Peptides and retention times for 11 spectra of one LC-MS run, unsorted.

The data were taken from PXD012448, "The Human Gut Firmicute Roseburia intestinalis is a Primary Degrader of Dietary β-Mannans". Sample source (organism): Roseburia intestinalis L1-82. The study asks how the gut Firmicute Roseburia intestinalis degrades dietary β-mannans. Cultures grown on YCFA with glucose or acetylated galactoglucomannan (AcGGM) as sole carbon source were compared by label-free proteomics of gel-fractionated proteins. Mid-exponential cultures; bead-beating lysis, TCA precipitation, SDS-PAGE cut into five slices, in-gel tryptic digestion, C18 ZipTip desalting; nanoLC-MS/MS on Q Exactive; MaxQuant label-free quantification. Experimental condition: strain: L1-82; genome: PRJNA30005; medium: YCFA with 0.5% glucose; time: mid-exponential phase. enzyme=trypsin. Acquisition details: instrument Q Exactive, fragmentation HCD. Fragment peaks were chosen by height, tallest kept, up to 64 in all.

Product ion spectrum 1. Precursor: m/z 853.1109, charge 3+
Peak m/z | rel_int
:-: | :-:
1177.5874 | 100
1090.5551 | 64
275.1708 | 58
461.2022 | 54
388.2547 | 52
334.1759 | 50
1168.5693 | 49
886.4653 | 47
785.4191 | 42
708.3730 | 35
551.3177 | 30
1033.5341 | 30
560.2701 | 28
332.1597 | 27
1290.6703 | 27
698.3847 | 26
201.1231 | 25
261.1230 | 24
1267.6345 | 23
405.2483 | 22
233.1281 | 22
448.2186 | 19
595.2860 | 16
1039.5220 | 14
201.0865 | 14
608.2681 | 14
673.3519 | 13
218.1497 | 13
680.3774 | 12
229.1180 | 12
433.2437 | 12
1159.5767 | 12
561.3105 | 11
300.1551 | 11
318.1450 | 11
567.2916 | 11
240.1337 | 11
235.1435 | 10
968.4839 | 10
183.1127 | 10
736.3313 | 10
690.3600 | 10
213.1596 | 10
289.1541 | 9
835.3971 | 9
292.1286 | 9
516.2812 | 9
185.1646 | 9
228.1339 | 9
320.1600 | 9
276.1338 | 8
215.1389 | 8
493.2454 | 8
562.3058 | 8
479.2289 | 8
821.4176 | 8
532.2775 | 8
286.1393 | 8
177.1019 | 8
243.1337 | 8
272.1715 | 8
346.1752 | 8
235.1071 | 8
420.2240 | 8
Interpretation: IGYVGAFPYAEVISGFTSFYLGAK, 99%
Peak annotations: int VI-CO at 185.16; int AE at 201.09; y2-NH3 at 201.12; int VI at 213.16; y2 at 218.15; int VGA at 228.13; int EV at 229.12; int PY-CO at 233.13; int YA at 235.11; int PY at 261.12; y3 at 275.17; int GAF at 276.13; int SGF at 292.13; int AEV at 300.16; int GYV at 320.16; int PYA at 332.16; b3 at 334.18; y4 at 388.25; a4 at 405.25; b4 at 433.24; int PYAE at 461.20; int AFPY at 479.23; y5 at 551.32; int PYAEV at 560.27; int PYAEVI at 673.35; a7 at 680.38; b7-H2O at 690.36; y6 at 698.38; b7 at 708.37; y7 at 785.42; y8 at 886.47; b9 at 968.48; y9 at 1033.53; b10 at 1039.52; y10 at 1090.56; y11-H2O at 1159.58; b11 at 1168.57; y11 at 1177.59; b12 at 1267.63; y12 at 1290.67
Recorded at 77.7 min

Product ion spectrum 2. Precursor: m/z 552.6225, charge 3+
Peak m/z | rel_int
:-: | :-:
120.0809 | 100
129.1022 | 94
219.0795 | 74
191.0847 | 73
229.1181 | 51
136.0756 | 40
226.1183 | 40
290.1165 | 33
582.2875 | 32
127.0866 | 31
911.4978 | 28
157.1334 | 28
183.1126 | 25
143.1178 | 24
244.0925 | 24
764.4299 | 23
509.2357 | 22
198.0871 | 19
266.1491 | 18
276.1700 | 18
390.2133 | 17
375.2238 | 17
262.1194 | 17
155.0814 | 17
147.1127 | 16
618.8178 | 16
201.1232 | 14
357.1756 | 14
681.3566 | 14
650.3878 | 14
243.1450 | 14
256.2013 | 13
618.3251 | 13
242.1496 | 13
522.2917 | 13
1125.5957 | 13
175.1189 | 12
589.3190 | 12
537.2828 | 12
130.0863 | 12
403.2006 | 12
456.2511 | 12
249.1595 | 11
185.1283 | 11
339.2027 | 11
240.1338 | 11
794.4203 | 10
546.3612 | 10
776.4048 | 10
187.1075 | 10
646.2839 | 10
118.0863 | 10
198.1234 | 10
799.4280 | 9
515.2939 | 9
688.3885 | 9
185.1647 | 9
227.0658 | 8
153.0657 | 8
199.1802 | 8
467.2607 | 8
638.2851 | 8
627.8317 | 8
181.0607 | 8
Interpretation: M[Oxidation]AAIQDVFNKFKEV, 99%
Peak annotations: y1 at 118.09; immonium F at 120.08; b2-CH4SO at 155.08; int AI-CO at 157.13; int AI at 185.13; a2 at 191.08; b2 at 219.08; b3-CH4SO at 226.12; y2-H2O at 229.12; int IQ at 242.15; int NK at 243.15; int QD at 244.09; a3 at 262.12; int KF at 276.17; b3 at 290.12; b4-CH4SO at 339.20; int IQD at 357.18; y3 at 375.22; int FNK at 390.21; b4 at 403.20; y7(2+) at 456.25; b5-CH4SO at 467.26; y4 at 522.29; int FNKF at 537.28; b6-CH4SO at 582.29; y10-H2O(2+) at 618.33; y10-NH3(2+) at 618.82; b6 at 646.28; y5 at 650.39; b7-CH4SO at 681.36; y6 at 764.43; y7 at 911.50; y9 at 1125.60
Recorded at 39.1 min

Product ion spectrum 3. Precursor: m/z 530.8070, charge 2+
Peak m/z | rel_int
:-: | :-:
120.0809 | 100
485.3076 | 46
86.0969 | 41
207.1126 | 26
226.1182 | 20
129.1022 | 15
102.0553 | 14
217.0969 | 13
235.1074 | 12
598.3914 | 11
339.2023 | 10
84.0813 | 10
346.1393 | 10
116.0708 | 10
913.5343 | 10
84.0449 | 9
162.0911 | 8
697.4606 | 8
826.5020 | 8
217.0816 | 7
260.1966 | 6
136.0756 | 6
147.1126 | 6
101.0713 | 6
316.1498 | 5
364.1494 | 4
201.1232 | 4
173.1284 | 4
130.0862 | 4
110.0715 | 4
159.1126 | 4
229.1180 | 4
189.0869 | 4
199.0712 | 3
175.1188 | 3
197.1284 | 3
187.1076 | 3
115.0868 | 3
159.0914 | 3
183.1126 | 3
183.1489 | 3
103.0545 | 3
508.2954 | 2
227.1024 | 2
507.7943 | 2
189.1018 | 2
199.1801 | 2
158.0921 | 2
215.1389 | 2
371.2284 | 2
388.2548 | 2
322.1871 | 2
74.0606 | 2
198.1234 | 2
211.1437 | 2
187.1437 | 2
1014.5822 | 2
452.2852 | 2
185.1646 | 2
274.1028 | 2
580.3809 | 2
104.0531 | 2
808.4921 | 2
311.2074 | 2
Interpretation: FSEVLPQIK, 99%
Peak annotations: immonium E-H2O at 84.04; immonium K-NH3 at 84.08; immonium L/I at 86.10; immonium Q at 101.07; immonium E at 102.06; immonium F at 120.08; y1-H2O at 129.10; y1-NH3 at 130.09; y1 at 147.11; int LP-CO at 183.15; int SE-CO at 189.09; int PQ-CO at 198.12; int SE-H2O at 199.07; int EV-CO at 201.12; a2 at 207.11; int LP at 211.14; int SE at 217.08; b2-H2O at 217.10; int PQ at 226.12; int EV at 229.12; b2 at 235.11; y2 at 260.20; int SEV at 316.15; int LPQ at 339.20; b3-H2O at 346.14; b3 at 364.15; y3-NH3 at 371.23; y3 at 388.25; int LPQI at 452.29; y4 at 485.31; y5 at 598.39; y6 at 697.46; y7-H2O at 808.49; y7 at 826.50; y8 at 913.53
Recorded at 31.3 min

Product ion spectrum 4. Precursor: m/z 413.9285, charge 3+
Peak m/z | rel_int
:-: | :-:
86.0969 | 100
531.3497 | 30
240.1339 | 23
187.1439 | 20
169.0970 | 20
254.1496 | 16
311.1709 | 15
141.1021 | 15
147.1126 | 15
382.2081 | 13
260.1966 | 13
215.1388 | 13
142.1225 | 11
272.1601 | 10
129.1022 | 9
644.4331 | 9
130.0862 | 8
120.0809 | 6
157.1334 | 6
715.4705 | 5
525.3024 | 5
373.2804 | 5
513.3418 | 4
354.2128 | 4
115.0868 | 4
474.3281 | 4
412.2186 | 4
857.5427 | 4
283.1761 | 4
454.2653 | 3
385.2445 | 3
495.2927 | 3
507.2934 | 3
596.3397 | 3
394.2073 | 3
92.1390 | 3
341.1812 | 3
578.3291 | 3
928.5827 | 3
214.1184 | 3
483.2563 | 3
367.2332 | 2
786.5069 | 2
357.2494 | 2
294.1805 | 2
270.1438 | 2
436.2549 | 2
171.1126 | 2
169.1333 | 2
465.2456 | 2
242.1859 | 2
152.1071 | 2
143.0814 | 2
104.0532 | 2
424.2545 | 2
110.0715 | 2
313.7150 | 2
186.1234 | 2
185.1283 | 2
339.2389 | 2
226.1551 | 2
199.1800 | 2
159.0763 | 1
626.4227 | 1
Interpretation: ITPAAAALGTLLK, 99%
Peak annotations: immonium L/I at 86.10; int AA-CO at 115.09; y1-H2O at 129.10; y1-NH3 at 130.09; int PA-CO at 141.10; int AA at 143.08; y1 at 147.11; int AL-CO at 157.13; int GT at 159.08; int PA at 169.10; int LG at 171.11; int AL at 185.13; y3(2+) at 187.14; int AAA at 214.12; b2 at 215.14; int PAA at 240.13; y2-H2O at 242.19; int LGT-H2O at 254.15; y2 at 260.20; int TPA at 270.14; int LGT at 272.16; b3-H2O at 294.18; int PAAA at 311.17; y6-H2O(2+) at 313.72; int TPAA at 341.18; y3 at 373.28; int PAAAA at 382.21; y8-NH3(2+) at 385.24; b5-H2O at 436.25; b5 at 454.27; y4 at 474.33; int PAAAAL at 495.29; b6-H2O at 507.29; y5-H2O at 513.34; b6 at 525.30; y5 at 531.35; b7-H2O at 578.33; b7 at 596.34; y6-H2O at 626.42; y6 at 644.43; y7 at 715.47; y8 at 786.51; y9 at 857.54; y10 at 928.58
Recorded at 45.6 min

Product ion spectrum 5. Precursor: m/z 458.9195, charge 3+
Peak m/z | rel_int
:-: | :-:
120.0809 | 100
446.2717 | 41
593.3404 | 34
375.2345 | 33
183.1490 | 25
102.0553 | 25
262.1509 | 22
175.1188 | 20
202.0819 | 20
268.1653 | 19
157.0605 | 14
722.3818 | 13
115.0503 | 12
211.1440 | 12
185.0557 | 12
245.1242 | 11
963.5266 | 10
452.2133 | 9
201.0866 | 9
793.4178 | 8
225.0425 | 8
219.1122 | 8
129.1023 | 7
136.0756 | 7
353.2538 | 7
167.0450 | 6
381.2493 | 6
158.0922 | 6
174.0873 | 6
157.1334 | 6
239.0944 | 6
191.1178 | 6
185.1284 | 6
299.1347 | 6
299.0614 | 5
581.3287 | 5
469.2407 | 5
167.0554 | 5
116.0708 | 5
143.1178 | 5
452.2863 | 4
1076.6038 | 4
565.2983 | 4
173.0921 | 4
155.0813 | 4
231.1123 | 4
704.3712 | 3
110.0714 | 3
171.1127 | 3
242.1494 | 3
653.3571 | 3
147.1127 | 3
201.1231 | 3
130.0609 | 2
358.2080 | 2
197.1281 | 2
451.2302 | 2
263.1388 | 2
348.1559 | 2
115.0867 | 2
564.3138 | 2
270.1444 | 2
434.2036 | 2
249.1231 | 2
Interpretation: SNPLGLAEFALSR, 99%
Peak annotations: immonium E at 102.06; immonium F at 120.08; int LG-CO at 143.12; int LA-CO at 157.13; y1-NH3 at 158.09; int LG at 171.11; int AE-CO at 173.09; a2 at 174.09; y1 at 175.12; int PL-CO at 183.15; b2-NH3 at 185.06; int LA at 185.13; int FA-CO at 191.12; int AE at 201.09; int LS at 201.12; b2 at 202.08; int PL at 211.14; int FA at 219.11; int GLA at 242.15; y2-NH3 at 245.12; y2 at 262.15; int PLG at 268.17; b3 at 299.13; int AEF at 348.16; y3-NH3 at 358.21; y3 at 375.23; int PLGL at 381.25; y4 at 446.27; b5-H2O at 451.23; b5-NH3 at 452.21; int PLGLA at 452.29; b5 at 469.24; b6-H2O at 564.31; b6-NH3 at 565.30; int PLGLAE at 581.33; y5 at 593.34; b7 at 653.36; y6-H2O at 704.37; y6 at 722.38; y7 at 793.42; y9 at 963.53; y10 at 1076.60
Recorded at 49.0 min

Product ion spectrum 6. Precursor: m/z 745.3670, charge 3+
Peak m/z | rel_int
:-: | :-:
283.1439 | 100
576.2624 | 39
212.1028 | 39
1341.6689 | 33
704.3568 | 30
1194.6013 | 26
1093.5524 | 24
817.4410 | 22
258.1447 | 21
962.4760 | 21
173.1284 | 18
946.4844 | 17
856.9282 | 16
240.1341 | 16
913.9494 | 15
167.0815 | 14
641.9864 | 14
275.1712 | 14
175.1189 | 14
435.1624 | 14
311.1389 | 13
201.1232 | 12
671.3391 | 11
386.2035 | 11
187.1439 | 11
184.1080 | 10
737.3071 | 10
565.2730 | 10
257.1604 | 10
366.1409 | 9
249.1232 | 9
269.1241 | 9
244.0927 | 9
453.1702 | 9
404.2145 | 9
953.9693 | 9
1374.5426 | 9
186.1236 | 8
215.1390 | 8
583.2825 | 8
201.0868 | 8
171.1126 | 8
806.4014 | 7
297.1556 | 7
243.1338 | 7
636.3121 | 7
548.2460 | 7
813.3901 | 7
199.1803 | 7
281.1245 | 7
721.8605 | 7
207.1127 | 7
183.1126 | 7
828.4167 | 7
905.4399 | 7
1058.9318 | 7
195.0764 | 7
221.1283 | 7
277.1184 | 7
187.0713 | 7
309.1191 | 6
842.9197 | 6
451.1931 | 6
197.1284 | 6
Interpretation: YFPNGGGSIFTFEIKGDEQK, 99%
Peak annotations: int SI-CO at 173.13; int SI-H2O at 183.11; int PN-CO at 184.11; int KG at 186.12; int SI at 201.12; int PN at 212.10; int EI-CO at 215.14; int FT-CO at 221.13; int EI at 243.13; int FT at 249.12; y2-H2O at 257.16; y2-NH3 at 258.14; int PNG at 269.12; y2 at 275.17; int FE at 277.12; a2 at 283.14; b2 at 311.14; y3-H2O at 386.20; y3 at 404.21; y5 at 576.26; y18(3+) at 641.99; y11(2+) at 671.34; y6 at 704.36; y7 at 817.44; y15(2+) at 828.42; y16(2+) at 856.93; y17-NH3(2+) at 905.44; y17(2+) at 913.95; y8 at 946.48; y18-NH3(2+) at 953.97; y18(2+) at 962.48; y9 at 1093.55; y10 at 1194.60; y11 at 1341.67
Recorded at 41.3 min

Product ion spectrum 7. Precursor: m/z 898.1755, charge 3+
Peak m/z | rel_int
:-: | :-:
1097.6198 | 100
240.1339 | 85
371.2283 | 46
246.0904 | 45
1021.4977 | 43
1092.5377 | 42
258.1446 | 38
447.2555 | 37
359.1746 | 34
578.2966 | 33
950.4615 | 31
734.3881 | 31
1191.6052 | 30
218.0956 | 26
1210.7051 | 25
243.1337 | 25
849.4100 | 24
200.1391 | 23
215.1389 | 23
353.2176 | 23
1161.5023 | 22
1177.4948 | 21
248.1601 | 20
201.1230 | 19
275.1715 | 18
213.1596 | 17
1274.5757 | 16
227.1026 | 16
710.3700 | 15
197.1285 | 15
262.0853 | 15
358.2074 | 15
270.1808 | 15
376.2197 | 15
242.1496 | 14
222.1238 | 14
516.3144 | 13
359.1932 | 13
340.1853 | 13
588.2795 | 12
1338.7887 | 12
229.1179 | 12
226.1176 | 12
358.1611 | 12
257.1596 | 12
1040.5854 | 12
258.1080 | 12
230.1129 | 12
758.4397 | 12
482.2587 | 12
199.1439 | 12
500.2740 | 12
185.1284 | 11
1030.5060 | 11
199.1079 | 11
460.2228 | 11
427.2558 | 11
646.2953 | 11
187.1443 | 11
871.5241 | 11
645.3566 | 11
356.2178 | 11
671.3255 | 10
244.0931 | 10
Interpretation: EKIEIALDELEAKLPELLEQIQK, 99%
Peak annotations: b2-H2O at 240.13; y2-H2O at 257.16; b2 at 258.14; y2 at 275.17; int LPE at 340.19; b3-H2O at 353.22; int IEI at 356.22; int LDE at 358.16; b3 at 371.23; y7-H2O(2+) at 427.26; b4-H2O at 482.26; b4 at 500.27; y4 at 516.31; y5 at 645.36; int PELLEQ at 710.37; y6 at 758.44; y7 at 871.52; y18(2+) at 1040.59; y9 at 1097.62; y10 at 1210.71; y11 at 1338.79
Recorded at 64.1 min

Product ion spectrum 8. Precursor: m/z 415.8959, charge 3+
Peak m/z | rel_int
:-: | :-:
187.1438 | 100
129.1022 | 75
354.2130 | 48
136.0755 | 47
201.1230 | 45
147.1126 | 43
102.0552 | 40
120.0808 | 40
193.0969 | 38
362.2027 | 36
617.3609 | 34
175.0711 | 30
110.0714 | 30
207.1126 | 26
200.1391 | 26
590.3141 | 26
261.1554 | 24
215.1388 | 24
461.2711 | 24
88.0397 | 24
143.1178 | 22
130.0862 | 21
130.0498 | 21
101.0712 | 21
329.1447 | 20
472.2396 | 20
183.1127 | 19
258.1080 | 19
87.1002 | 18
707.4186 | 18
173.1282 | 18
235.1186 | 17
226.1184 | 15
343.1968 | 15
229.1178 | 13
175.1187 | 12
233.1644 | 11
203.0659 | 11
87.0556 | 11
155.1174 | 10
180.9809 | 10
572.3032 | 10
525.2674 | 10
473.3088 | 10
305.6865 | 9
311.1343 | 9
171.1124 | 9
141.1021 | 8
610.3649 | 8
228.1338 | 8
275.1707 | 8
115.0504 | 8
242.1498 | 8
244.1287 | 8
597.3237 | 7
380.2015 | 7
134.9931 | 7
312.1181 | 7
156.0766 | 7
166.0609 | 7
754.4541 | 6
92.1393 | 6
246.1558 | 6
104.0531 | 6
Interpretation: TIQEALEVTNK, 99%
Peak annotations: immonium N at 87.06; immonium Q at 101.07; immonium E at 102.06; y1-H2O at 129.10; y1-NH3 at 130.09; y1 at 147.11; a2 at 187.14; b2 at 215.14; y2-NH3 at 244.13; y2 at 261.16; int QEA-H2O at 311.13; int QEA at 329.14; b3 at 343.20; y3 at 362.20; y4 at 461.27; b4 at 472.24; b5-H2O at 525.27; y5-H2O at 572.30; y5 at 590.31
Recorded at 23.0 min

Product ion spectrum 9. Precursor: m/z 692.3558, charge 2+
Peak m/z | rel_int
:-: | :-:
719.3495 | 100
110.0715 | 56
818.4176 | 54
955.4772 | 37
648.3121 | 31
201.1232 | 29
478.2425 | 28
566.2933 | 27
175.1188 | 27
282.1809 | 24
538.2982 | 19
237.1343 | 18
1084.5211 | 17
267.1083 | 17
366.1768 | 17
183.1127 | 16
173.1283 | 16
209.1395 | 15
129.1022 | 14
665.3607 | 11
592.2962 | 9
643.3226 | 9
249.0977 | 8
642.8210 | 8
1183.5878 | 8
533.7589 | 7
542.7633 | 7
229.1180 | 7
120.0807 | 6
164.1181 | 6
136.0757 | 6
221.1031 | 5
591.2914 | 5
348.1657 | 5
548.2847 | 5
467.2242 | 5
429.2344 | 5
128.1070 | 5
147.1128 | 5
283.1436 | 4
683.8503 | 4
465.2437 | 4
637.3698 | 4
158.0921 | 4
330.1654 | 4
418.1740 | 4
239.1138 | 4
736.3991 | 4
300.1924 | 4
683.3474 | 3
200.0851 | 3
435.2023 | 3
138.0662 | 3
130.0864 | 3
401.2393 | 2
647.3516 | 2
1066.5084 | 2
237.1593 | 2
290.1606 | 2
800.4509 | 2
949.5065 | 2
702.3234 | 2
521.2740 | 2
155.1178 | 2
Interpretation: VTVEHVAGGVMER, 99%
Peak annotations: immonium H at 110.07; y1-NH3 at 158.09; a2 at 173.13; y1 at 175.12; b2-H2O at 183.11; b2 at 201.12; int HV-CO at 209.14; int VE at 229.12; int HV at 237.13; int EH-CO at 239.11; int EH-H2O at 249.10; int EH at 267.11; b3-H2O at 282.18; b3 at 300.19; int TVE at 330.17; int VEH-H2O at 348.17; int VEH at 366.18; a4 at 401.24; y3-NH3 at 418.17; b4 at 429.23; y3 at 435.20; int VEHV at 465.24; int TVEH at 467.22; y9(2+) at 478.24; y10-H2O(2+) at 533.76; a5 at 538.30; y10(2+) at 542.76; b5-H2O at 548.28; b5 at 566.29; y5 at 591.29; y11(2+) at 592.30; a6 at 637.37; y12(2+) at 642.82; y12(2+) isotope at 643.32; b6-H2O at 647.35; y6 at 648.31; b6 at 665.36; prec-H2O(2+) at 683.35; prec-H2O(2+) isotope at 683.85; y7-NH3 at 702.32; y7 at 719.35; b7 at 736.40; y8 at 818.42; b10 at 949.51; y9 at 955.48; y10-H2O at 1066.51; y10 at 1084.52; y11 at 1183.59
Recorded at 17.6 min

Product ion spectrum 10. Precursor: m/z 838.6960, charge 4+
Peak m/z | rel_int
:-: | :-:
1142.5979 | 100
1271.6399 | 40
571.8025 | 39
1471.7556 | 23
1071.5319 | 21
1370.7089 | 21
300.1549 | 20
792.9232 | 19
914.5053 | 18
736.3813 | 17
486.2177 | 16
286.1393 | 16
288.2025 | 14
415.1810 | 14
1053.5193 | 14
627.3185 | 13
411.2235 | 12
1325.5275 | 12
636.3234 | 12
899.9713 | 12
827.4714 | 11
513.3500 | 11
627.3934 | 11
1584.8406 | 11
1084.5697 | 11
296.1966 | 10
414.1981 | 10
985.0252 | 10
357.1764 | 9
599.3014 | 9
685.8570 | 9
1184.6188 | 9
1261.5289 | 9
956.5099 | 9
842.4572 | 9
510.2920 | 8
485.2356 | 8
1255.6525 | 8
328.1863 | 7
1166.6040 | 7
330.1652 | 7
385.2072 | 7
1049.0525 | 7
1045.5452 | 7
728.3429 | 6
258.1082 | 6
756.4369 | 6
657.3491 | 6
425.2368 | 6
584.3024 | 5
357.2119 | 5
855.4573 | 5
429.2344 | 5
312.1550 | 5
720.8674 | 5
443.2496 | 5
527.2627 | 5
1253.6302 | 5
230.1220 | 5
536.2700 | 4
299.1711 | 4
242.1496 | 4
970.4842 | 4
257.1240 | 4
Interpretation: DLADALENKTIAGAGLDVLTVEPMSAENPLKR, 98%
Peak annotations: int IAG at 242.15; int AGAG at 257.12; int ADA at 258.11; int GLD at 286.14; int GAGL at 299.17; b3 at 300.15; int TVE-H2O at 312.16; int LDV at 328.19; int TVE at 330.17; int LEN at 357.18; int GLDV at 385.21; b4 at 415.18; int DVLT at 429.23; int LTVE at 443.25; b5 at 486.22; y4 at 513.35; b10-H2O(2+) at 527.26; b10(2+) at 536.27; y10(2+) at 571.80; b11-NH3(2+) at 584.30; b6 at 599.30; y11-H2O(2+) at 627.32; y5 at 627.39; y11(2+) at 636.32; y12(2+) at 685.86; b15(2+) at 720.87; b7 at 728.34; y13(2+) at 736.38; y6 at 756.44; y14(2+) at 792.92; y7 at 827.47; y15(2+) at 842.46; y16(2+) at 899.97; y8 at 914.51; y17(2+) at 956.51; b9 at 970.48; y18(2+) at 985.03; y9 at 1045.55; y20(2+) at 1049.05; b10-H2O at 1053.52; b10 at 1071.53; y21(2+) at 1084.57; y10 at 1142.60; b11-H2O at 1166.60; b11 at 1184.62; y11-H2O at 1253.63; b12 at 1255.65; y11 at 1271.64; y12 at 1370.71; y13 at 1471.76; y14 at 1584.84
Recorded at 55.3 min

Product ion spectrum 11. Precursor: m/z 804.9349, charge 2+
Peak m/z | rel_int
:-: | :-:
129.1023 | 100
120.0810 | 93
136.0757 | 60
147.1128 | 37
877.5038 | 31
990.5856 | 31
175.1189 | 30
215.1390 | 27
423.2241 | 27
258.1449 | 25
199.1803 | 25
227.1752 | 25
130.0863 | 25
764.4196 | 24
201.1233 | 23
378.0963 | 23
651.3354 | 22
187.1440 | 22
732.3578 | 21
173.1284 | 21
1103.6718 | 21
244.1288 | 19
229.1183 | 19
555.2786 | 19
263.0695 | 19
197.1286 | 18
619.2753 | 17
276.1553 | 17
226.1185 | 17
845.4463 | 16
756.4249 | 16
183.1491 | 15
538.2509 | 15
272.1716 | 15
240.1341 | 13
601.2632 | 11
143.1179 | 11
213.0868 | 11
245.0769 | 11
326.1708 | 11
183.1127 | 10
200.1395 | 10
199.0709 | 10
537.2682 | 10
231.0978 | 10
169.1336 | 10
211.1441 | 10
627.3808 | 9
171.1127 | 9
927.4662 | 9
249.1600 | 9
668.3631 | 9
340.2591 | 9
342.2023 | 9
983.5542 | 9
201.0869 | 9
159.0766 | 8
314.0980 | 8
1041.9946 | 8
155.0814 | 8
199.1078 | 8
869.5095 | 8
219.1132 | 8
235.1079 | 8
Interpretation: M[Oxidation]DDKLIIILDFEK, 99%
Peak annotations: immonium F at 120.08; y1-H2O at 129.10; y1-NH3 at 130.09; y1 at 147.11; b2-CH4SO at 199.07; y2-H2O at 258.14; b2 at 263.07; y2 at 276.16; b3-CH4SO at 314.10; int LII at 340.26; int ILD at 342.20; b3 at 378.10; y3 at 423.22; y4 at 538.25; b5-CH4SO at 555.28; b5-H2O at 601.26; b5 at 619.28; y5 at 651.34; b6-CH4SO at 668.36; b6 at 732.36; y6 at 764.42; b7 at 845.45; y7 at 877.50; y8 at 990.59; y9 at 1103.67
Recorded at 47.9 min